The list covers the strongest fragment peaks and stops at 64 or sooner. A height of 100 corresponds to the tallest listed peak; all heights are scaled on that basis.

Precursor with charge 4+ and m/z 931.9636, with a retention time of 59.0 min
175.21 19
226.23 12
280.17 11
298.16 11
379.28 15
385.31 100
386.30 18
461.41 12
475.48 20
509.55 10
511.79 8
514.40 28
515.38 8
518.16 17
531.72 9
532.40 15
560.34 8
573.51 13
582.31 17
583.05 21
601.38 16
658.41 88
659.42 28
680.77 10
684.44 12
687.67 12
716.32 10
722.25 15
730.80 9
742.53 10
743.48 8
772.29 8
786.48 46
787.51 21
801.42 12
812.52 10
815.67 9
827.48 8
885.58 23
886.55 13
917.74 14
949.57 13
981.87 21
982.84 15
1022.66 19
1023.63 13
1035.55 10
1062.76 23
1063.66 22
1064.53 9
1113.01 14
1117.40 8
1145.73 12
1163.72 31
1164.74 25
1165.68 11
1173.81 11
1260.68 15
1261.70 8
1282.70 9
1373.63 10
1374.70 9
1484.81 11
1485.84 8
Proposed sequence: KPPVFDQHLTPVTVSEGEYVQLSC(triox)HVQGSEPIR
How sure: 90%
Elemental formula: C163H254N44O54S; Theoretical neutral mass: 3723.8203 Da; Error: +1.3 ppm; Matched intensity: 65%; Cleavages seen: 17 of 32; From protein: Titin (TTN, Q8WZ42); Position in protein: 9271-9303; Protein's organism: Homo sapiens; Measured neutral mass: 3723.825 Da; Order not fixed by the main ion series: K1-P2, P3-D6, P11-E18, Y19-Q21, S23-C24, P31-I32
Fragment matches:
175.21 19 y1
226.23 12 b2
280.17 11 ?
298.16 11 ?
379.28 15 ?
385.31 100 y3
386.30 18 y3 M+1
461.41 12 ?
475.48 20 b8(2+)
509.55 10 ?
511.79 8 ?
514.40 28 y4
515.38 8 y4 M+1
518.16 17 ?
531.72 9 ?
532.40 15 ?
560.34 8 ?
573.51 13 ?
582.31 17 b10(2+)
583.05 21 ?
601.38 16 y5
658.41 88 y6
659.42 28 y6 M+1
680.77 10 ?
684.44 12 b6
687.67 12 ?
716.32 10 ?
722.25 15 ?
730.80 9 ?
742.53 10 ?
743.48 8 ?
772.29 8 ?
786.48 46 y7
787.51 21 y7 M+1
801.42 12 ?
812.52 10 b7
815.67 9 ?
827.48 8 ?
885.58 23 y8
886.55 13 y8 M+1
917.74 14 ?
949.57 13 b8
981.87 21 b18(2+)
982.84 15 ?
1022.66 19 y9
1023.63 13 y9 M+1
1035.55 10 ?
1062.76 23 b9
1063.66 22 ?
1064.53 9 ?
1113.01 14 ?
1117.40 8 ?
1145.73 12 b10-H2O
1163.72 31 b10
1164.74 25 b10 M+1
1165.68 11 ?
1173.81 11 ?
1260.68 15 y11
1261.70 8 y11 M+1
1282.70 9 ?
1373.63 10 y12
1374.70 9 y12 M+1
1484.81 11 y13-NH3
1485.84 8 y13-NH3 M+1

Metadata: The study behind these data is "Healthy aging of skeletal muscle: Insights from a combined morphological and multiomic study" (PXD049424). Origin (species): Homo sapiens. Recorded for this sample: material: skeletal muscle biopsy; clinical group: healthy (no neuromuscular disorder); extract: whole tissue protein lysate, tryptic digest. Proteins were subjected to digestion with trypsin. For these measurements the instrument was Orbitrap Fusion Lumos and fragmentation was done by HCD. MS2 resolution: low (0.5 m/z tolerance).